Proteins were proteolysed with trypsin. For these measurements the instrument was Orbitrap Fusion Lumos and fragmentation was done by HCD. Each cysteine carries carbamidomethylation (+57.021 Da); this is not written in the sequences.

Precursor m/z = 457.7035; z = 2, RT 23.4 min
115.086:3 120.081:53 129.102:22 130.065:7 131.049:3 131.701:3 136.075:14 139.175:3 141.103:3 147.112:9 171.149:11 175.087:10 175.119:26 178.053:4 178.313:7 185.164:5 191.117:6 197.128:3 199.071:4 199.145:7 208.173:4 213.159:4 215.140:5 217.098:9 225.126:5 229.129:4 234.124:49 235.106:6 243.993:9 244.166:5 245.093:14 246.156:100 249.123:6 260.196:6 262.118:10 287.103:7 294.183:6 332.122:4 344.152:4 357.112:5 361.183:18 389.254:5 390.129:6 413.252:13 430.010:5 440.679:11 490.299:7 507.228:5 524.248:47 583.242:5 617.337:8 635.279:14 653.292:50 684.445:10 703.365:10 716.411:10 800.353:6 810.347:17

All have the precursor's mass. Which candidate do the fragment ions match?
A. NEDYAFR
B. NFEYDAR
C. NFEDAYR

Candidate B: NFEYDAR.

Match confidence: near certain, 99%
Fragment matches: immonium F = 120.081 | immonium Y = 136.075 | y(1) = 175.119 | y(2)-NH3 = 229.129 | a(2) = 234.124 | b(2)-NH3 = 245.093 | y(2) = 246.156 | b(2) = 262.118 | y(3)-NH3 = 344.152 | y(3) = 361.183 | y(4)-NH3 = 507.228 | y(4) = 524.248 | y(5)-H2O = 635.279 | y(5) = 653.292 | y(6) = 800.353